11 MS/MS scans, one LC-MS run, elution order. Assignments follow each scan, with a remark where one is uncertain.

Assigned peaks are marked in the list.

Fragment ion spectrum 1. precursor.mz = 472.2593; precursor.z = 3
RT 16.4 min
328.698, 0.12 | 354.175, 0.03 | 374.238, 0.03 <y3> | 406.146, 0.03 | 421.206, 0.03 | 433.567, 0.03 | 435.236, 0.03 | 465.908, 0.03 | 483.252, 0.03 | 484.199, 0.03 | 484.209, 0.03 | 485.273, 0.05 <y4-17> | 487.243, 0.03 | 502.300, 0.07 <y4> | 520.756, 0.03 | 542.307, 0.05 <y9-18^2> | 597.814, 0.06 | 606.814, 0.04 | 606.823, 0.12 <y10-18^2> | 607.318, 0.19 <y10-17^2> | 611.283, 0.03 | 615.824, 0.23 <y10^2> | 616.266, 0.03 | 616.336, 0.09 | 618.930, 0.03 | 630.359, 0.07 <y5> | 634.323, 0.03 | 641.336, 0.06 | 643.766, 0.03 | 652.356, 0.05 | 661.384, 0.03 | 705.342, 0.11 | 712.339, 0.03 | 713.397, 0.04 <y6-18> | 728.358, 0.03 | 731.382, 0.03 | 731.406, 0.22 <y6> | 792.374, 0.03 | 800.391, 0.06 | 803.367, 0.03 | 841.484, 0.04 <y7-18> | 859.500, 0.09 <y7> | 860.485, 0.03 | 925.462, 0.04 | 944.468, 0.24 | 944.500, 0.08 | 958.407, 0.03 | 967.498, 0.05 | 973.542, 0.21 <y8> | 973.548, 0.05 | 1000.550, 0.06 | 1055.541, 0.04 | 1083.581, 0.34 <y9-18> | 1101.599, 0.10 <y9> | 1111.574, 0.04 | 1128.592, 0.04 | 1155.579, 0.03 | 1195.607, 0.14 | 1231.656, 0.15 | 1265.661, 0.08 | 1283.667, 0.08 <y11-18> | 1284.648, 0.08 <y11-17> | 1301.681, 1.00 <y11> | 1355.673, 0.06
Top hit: LAEQNKTQQQVK
Probability: 0.99
Other possibilities: nothing close
Modified residues: none | Error: -1.1 ppm | Share of listed intensity explained: 55% | Bond coverage: 9 of 11

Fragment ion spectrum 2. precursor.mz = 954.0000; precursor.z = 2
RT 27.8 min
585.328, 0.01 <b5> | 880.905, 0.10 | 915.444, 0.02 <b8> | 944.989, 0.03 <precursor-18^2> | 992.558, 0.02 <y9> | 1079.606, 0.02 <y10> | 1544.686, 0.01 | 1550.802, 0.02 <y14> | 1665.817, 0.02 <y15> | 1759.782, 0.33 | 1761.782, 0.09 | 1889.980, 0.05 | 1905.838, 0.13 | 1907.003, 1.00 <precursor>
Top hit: IKDLDENSPTLAHNAIR
Probability: 0.90
Other possibilities: nothing close
Modified residues: none | Error: -2.8 ppm | Share of listed intensity explained: 61% | Bond coverage: 5 of 16

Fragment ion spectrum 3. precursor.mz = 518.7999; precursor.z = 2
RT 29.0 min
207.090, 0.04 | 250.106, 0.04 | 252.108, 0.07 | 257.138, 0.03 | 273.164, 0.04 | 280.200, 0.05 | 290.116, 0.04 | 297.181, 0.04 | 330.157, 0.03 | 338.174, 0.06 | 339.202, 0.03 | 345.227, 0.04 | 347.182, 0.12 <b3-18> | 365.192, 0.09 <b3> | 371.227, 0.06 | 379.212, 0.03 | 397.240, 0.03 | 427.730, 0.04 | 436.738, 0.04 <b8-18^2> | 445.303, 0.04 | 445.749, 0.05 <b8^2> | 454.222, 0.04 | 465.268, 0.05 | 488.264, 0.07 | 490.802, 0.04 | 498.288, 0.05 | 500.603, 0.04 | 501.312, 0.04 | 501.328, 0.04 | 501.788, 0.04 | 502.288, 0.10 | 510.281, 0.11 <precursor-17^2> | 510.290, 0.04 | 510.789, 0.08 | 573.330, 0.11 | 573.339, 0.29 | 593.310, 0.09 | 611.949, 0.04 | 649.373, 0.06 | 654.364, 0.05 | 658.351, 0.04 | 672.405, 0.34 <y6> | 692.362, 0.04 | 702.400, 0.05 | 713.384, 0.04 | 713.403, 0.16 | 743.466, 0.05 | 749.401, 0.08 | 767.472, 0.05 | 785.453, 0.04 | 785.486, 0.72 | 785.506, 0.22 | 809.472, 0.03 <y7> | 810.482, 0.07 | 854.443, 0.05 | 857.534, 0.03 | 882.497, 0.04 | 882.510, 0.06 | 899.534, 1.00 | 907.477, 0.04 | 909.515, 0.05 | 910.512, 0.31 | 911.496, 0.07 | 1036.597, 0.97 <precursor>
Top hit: VQHQVLNAK
Probability: 0.85
Other possibilities: nothing close
Modified residues: none | Error: +2.6 ppm | Share of listed intensity explained: 25% | Bond coverage: 3 of 8

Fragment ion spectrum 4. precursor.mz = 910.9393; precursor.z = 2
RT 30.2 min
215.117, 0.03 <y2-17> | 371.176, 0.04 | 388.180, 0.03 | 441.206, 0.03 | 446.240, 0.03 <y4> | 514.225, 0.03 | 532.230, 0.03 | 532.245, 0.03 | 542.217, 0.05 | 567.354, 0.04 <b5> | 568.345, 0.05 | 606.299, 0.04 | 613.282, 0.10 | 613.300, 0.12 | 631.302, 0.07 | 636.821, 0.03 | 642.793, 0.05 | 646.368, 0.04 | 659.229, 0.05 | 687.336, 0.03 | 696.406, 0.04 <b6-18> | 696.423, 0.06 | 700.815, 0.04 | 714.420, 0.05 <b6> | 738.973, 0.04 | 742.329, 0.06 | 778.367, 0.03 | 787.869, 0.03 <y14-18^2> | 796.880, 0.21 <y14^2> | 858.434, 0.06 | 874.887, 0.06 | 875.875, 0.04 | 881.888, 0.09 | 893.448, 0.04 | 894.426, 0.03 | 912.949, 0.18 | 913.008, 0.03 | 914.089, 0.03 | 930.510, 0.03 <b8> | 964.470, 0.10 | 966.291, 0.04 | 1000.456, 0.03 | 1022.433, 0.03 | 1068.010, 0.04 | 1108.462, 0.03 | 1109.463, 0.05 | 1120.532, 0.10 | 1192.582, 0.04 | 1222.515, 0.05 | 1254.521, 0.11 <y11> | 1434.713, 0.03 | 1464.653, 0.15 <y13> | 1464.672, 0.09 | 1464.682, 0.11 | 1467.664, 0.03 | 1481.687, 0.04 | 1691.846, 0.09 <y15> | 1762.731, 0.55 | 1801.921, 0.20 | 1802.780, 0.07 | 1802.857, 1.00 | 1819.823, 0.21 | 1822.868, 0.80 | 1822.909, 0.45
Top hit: EVKPIFSENSEDVDGR
Probability: 0.90
Other possibilities: nothing close
Modified residues: none | Error: +2.9 ppm | Share of listed intensity explained: 12% | Bond coverage: 7 of 15

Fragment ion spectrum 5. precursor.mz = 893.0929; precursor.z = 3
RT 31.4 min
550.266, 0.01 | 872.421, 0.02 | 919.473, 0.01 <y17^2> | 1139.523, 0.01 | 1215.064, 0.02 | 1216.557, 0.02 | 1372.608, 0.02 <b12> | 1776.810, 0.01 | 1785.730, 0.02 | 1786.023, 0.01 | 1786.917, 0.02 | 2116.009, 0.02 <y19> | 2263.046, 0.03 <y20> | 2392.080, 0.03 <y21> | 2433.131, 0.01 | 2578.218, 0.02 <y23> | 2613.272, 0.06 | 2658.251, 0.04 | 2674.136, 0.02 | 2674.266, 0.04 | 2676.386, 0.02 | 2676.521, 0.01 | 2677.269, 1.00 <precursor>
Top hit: VSVEM(ox)YDM(ox)SGKLVSSEDKISPDTK
Probability: 0.90
Other possibilities: nothing close
Modified residues: oxidation on M5 and oxidation on M8 | Error: +2.2 ppm | Share of listed intensity explained: 76% | Bond coverage: 6 of 23

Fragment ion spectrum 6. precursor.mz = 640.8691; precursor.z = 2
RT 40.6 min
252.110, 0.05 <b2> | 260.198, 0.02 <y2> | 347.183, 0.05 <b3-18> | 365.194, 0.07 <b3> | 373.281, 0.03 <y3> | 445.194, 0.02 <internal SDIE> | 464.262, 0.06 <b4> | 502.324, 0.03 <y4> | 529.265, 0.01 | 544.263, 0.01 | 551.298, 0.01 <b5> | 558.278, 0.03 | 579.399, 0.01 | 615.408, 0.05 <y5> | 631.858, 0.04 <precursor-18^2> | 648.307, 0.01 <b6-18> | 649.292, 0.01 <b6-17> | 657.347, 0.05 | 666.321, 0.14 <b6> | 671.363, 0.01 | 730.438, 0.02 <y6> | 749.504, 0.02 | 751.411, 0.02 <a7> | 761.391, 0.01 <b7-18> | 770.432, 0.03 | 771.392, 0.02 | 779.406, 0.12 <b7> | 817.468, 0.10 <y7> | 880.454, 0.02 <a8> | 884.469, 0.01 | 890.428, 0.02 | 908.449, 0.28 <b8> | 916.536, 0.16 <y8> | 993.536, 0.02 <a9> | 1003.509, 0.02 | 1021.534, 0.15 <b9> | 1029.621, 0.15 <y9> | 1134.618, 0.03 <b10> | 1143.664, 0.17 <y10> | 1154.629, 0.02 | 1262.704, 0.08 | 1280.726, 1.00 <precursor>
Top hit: HNIVSDIELIK
Probability: 0.99
Other possibilities: nothing close
Modified residues: none | Error: +7.8 ppm | Share of listed intensity explained: 89% | Bond coverage: 10 of 10

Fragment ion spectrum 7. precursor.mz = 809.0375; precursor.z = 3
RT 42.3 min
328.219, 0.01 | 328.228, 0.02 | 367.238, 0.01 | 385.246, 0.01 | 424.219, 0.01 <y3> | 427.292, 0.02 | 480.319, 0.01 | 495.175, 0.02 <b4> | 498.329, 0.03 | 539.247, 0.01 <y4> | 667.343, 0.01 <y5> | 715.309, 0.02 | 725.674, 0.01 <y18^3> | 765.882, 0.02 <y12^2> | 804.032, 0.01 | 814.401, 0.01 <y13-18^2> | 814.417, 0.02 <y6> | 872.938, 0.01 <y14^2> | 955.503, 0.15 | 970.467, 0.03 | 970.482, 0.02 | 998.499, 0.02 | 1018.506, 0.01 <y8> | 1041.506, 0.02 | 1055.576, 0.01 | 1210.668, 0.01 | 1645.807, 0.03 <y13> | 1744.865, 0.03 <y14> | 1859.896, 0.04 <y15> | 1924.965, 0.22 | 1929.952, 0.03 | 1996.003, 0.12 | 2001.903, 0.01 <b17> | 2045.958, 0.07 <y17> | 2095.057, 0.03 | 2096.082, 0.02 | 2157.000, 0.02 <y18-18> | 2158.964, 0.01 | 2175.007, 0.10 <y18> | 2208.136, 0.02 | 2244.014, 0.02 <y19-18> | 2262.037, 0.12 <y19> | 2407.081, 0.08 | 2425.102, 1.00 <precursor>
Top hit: YSEDADVDRELNGFFKDNYK
Probability: 0.99
Other possibilities: nothing close
Modified residues: none | Error: +1.5 ppm | Share of listed intensity explained: 63% | Bond coverage: 13 of 19

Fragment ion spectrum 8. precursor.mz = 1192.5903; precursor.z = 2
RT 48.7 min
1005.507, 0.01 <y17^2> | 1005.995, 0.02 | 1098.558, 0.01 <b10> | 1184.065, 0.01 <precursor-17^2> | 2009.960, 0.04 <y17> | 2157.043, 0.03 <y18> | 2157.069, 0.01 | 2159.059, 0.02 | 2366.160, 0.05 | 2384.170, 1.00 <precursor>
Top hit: NIFPLQNVGDYYNSHFINTK
Probability: 0.60
Other possibilities: nothing close

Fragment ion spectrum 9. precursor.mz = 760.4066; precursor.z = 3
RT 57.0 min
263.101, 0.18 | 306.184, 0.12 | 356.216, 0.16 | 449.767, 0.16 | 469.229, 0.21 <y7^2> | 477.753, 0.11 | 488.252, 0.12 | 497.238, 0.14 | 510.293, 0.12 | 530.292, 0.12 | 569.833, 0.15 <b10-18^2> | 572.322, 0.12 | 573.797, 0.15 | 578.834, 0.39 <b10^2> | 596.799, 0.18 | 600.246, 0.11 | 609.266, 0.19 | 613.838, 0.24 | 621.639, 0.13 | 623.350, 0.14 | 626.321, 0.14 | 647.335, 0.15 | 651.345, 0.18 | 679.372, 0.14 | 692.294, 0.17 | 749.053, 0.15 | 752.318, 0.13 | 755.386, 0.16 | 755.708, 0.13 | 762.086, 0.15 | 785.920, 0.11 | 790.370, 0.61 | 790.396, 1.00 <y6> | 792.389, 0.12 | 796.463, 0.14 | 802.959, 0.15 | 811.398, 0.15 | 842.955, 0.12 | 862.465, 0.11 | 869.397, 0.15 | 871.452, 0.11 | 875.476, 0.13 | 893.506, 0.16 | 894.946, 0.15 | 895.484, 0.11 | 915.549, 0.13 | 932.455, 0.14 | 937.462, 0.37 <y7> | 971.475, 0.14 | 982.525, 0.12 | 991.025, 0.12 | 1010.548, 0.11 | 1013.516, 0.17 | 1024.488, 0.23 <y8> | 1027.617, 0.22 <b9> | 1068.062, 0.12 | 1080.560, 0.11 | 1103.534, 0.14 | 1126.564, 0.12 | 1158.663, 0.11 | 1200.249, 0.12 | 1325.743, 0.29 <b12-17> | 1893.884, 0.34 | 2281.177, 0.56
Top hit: LVSLKPEFIEVSFPFQENR
Probability: 0.90
Other possibilities: nothing close
Modified residues: none | Error: -0.8 ppm | Share of listed intensity explained: 24% | Bond coverage: 5 of 18

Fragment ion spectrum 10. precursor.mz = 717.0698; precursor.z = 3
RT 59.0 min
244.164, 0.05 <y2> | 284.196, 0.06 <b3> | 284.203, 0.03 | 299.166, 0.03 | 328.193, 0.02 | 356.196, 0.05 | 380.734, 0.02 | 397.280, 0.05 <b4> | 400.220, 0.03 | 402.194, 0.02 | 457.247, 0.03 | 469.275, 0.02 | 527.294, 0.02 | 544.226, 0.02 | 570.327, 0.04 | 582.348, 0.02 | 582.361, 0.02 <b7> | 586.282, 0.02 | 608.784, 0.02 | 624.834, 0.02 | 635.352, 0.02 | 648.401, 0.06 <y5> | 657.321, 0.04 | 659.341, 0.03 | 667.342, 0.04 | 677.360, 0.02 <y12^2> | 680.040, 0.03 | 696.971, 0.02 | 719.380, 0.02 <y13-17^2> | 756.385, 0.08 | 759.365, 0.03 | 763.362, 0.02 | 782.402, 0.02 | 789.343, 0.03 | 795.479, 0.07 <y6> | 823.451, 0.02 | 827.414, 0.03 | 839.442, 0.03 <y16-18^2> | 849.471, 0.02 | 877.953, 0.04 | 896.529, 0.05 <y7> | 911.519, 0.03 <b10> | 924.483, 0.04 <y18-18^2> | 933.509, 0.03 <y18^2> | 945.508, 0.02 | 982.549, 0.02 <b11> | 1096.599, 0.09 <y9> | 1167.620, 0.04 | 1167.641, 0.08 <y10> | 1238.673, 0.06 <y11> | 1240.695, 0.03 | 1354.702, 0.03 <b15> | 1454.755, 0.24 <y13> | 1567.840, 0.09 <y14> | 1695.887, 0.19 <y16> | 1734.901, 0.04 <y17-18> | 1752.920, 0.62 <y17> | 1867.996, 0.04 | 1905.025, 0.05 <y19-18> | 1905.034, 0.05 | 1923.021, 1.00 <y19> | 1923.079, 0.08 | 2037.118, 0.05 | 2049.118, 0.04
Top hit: LIGIGGAITDAAAETFYKLPK
Probability: 0.99
Other possibilities: nothing close
Modified residues: none | Error: +2.1 ppm | Share of listed intensity explained: 71% | Bond coverage: 14 of 20

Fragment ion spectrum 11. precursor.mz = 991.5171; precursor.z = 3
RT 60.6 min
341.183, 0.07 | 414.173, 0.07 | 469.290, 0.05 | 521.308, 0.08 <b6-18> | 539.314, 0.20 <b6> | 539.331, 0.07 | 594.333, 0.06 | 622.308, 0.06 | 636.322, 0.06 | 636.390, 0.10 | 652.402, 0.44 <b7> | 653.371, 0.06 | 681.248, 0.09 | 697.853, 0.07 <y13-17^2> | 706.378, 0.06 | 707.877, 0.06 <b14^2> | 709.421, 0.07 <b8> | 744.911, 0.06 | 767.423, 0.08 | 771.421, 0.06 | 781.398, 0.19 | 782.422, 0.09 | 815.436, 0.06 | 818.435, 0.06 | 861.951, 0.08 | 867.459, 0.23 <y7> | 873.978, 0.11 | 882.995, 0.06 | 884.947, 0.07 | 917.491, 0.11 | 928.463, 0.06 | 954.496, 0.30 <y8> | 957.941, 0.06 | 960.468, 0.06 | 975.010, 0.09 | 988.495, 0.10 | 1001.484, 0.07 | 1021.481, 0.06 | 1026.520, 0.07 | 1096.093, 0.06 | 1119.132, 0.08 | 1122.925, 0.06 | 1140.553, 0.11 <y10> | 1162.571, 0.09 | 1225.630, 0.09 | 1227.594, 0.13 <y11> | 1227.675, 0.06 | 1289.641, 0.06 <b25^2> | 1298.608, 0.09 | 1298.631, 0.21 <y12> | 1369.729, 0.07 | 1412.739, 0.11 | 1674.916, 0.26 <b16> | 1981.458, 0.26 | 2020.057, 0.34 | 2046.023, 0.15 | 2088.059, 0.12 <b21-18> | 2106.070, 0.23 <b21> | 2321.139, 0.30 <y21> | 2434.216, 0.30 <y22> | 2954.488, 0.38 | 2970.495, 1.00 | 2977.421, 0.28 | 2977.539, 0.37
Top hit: LGSPLAIGIGDKEYFIASDASPFVEFTK
Probability: 0.90
Other possibilities: nothing close
Modified residues: none | Error: +2.5 ppm | Share of listed intensity explained: 35% | Bond coverage: 10 of 27

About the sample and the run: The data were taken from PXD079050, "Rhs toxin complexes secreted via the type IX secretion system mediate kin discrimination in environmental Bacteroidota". Organism of origin: Chryseobacterium nematophagum. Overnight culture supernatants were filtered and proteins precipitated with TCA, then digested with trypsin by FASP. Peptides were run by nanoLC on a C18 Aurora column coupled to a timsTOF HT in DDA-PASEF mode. Conditions of this sample: material: culture supernatant (secreted proteins); genotype: wild type; time: overnight culture; extract: TCA precipitation. The digest was prepared with trypsin. Acquisition was done on timsTOF HT.